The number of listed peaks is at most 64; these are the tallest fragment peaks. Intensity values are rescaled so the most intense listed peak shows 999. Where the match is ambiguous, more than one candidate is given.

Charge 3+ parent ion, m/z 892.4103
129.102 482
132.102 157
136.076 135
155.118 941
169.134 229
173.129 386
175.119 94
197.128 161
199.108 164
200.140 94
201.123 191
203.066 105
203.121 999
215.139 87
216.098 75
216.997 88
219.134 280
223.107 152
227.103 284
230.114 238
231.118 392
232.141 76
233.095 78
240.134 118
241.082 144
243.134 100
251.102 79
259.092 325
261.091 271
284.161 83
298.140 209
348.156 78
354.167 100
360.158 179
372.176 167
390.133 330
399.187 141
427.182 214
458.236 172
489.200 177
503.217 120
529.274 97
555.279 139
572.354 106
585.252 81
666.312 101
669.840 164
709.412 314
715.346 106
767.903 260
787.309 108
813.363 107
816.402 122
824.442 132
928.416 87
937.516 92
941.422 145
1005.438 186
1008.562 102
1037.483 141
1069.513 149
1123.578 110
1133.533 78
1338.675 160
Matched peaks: 132.102 y1; 201.123 y2-H2O; 203.121 a2; 219.134 y2; 231.118 b2; 298.140 PEA internal; 354.167 EEL-H2O internal; 360.158 b3; 372.176 EEL internal; 390.133 MEE internal; 399.187 PTEA internal; 427.182 PEAE internal; 489.200 b4; 503.217 MEEL internal; 555.279 PEAEK internal; 585.252 PTEAGE internal; 1005.438 y10; 1037.483 y19++; 1133.533 y11
Suggested sequence: VMEELPEAEKEEQKPTEAGESDSL (90%)
Mods: none
Chemical formula: C111H179N27O47S
Monoisotopic mass: 2674.2167 Da
Precursor error: -2.9 ppm
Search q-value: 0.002
From protein: 26S proteasome regulatory subunit RPN2 (AA0117_g11112, A0A177E5A1)
Measured neutral mass: 2674.209 Da
Specificity: one end was not made by the enzyme

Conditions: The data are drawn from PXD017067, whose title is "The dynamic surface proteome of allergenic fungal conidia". Recorded for this sample: organism: Alternaria alternata; material: resting conidia. Digestion protease: trypsin. Instrument = Q Exactive.